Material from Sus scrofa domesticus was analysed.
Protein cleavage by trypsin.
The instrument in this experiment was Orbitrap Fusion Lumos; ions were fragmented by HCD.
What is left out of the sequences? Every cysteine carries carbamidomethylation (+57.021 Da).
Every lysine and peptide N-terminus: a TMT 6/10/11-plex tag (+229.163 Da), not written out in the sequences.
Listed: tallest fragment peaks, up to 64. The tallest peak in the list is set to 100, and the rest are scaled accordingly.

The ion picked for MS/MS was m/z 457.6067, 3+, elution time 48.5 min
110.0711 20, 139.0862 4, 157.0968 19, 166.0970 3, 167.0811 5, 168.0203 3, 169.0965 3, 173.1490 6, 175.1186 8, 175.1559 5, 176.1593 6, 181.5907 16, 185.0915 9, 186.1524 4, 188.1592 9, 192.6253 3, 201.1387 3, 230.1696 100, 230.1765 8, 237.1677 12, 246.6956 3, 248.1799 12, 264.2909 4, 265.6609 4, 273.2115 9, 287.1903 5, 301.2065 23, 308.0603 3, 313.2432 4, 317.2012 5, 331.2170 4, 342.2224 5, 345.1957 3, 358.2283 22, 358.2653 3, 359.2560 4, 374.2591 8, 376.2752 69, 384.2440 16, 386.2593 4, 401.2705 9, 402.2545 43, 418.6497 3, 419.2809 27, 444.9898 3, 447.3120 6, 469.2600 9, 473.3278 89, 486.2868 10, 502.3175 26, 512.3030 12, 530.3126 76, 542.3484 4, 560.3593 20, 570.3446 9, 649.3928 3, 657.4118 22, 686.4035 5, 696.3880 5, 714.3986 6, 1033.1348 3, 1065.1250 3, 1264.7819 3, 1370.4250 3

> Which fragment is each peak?
y1+ +K 376.2752; y2+ +P 473.3278; y2++ 237.1677; y3+ +S 560.3593; y4+ +P 657.4118; b1+ +A 301.2065; b2+ +T 402.2545; b3+ +Q 530.3126; b5+ +PS 714.3986; y1-H2O+ 358.2653; y3-H2O+ 542.3484; b2-H2O+ 384.2440; b3-H2O+ 512.3030; b5-H2O+ 696.3880; a1+ 273.2115; a2+ 374.2591; a3+ 502.3175; a5+ 686.4035; int PS-CO 157.0968; int PS-H2O 167.0811; int PS 185.0915; intact tag 230.1696

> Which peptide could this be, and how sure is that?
{"ATQPSPSPK": "confident"}

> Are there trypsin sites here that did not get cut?
None were missed.